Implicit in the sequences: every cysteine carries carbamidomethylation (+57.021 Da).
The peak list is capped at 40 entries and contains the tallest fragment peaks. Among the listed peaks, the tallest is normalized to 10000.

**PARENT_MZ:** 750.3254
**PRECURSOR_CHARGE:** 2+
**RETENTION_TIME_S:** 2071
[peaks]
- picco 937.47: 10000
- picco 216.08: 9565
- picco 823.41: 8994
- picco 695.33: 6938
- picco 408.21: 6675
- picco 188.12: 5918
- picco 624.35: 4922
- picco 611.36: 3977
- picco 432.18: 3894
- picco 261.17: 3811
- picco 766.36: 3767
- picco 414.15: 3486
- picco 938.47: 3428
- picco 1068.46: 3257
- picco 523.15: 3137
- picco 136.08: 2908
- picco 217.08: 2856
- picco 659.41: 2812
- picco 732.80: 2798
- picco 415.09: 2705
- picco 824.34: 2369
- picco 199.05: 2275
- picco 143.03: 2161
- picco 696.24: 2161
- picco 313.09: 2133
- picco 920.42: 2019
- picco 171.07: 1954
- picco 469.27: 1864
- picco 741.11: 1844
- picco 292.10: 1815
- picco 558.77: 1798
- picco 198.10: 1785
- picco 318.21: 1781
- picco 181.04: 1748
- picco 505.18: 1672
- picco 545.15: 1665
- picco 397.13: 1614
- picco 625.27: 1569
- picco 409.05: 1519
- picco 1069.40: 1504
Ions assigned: 261.17 y(3) +GGK; 408.21 y(4) +F; 523.15 y(5) +D; 624.35 y(6) +T; 695.33 y(7) +A; 766.36 y(8) +A; 823.41 y(9) +G; 937.47 y(10) +N; 469.27 y(10)^2; 1068.46 y(11) +M; 216.08 b(2) +NT; 432.18 b(4) +DT; 505.18 y(5)-H2O; 920.42 y(10)-NH3; 198.10 b(2)-H2O; 199.05 b(2)-NH3; 313.09 b(3)-H2O; 414.15 b(4)-H2O; 545.15 b(5)-H2O; 188.12 a(2); 409.05 y(4) iso1; 625.27 y(6) iso1; 696.24 y(7) iso1; 824.34 y(9) iso1; 938.47 y(10) iso1; 1069.40 y(11) iso1
Suggested sequence: NTDTMNGAATDFGGK
ID confidence: 0.99
Molecular formula: C60H94N18O25S
Intensity explained: 75%
Residues the ladder does not order: N1-T2, D3-T4, G13-K15

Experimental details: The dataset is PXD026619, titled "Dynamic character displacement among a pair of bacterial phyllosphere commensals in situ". The study covers Rhizobium sp. Leaf68 and Sphingomonas sp. Leaf257. Enzyme used for proteolysis: trypsin. Mass spectrometer: Orbitrap Fusion. Fragmentation method: HCD. Fragment masses are of low resolution, good to about 0.5 m/z.